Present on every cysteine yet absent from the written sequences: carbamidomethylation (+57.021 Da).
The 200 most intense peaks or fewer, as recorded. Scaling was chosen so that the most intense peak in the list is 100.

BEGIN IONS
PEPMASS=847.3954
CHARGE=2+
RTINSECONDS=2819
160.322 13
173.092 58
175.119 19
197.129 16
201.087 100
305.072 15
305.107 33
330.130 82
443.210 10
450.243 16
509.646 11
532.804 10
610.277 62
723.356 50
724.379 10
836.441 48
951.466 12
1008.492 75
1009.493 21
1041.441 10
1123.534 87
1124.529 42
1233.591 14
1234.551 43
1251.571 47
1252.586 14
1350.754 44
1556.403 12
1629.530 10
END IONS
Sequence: AEELQDGDIICFQR (confident)
Molecular formula: C71H112N20O26S; Calculated monoisotopic mass: 1692.7777 Da; Error: -0.9 ppm; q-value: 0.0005; Source protein: ubiquitinyl hydrolase 1 (SMACR_02643, A0A8S9A397); Protein's organism: Sordaria macrospora; Measured neutral mass: 1692.776 Da; Order taken from the database: A1-E2, F12-Q13
Peak labels:
m/z 173.09: a2
m/z 175.12: y1
m/z 201.09: b2
m/z 330.13: b3
m/z 443.21: b4
m/z 450.24: y3
m/z 610.28: y4
m/z 723.36: y5
m/z 836.44: y6
m/z 951.47: y7
m/z 1008.49: y8
m/z 1009.49: y8 iso1
m/z 1123.53: y9
m/z 1124.53: y9 iso1
m/z 1233.59: y10-18
m/z 1234.55: y10-17
m/z 1251.57: y10

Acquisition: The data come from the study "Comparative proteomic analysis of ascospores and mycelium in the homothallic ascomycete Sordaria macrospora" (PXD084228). Organism: Sordaria macrospora. Recorded for this sample: genotype: wild type; medium: SWG medium. The proteins underwent trypsin digestion. Run on Q Exactive HF, fragmented with HCD.